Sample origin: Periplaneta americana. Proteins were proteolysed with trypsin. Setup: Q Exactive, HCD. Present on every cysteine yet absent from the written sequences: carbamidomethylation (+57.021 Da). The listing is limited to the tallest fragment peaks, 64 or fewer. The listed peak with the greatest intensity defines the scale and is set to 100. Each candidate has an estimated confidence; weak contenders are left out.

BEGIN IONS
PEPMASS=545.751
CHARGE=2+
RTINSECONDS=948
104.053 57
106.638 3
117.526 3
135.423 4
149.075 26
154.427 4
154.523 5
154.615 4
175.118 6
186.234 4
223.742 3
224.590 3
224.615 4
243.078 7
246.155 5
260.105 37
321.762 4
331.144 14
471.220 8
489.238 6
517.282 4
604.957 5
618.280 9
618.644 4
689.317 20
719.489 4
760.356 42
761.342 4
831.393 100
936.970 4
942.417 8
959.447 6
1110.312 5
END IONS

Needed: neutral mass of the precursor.
It comes to 1089.487 Da, via (m/z − 1.00728) × 2.

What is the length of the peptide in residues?
10 residues long.

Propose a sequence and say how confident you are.
MQAAAENEAR [almost certain, 99%]

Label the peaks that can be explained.
y8 (831.393); imm M (104.053); y7 (760.356); b2 (260.105); y6 (689.317); b3 (331.144); y5 (618.280); y9-H2O^2 (471.220); y9-NH3 (942.417); b2-NH3 (243.078); y1 (175.118); y9 (959.447); y4 (489.238); y2 (246.155)

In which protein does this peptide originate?
Uncharacterized protein (ANN_25395, A0ABQ8S1J9), residues 112 to 121.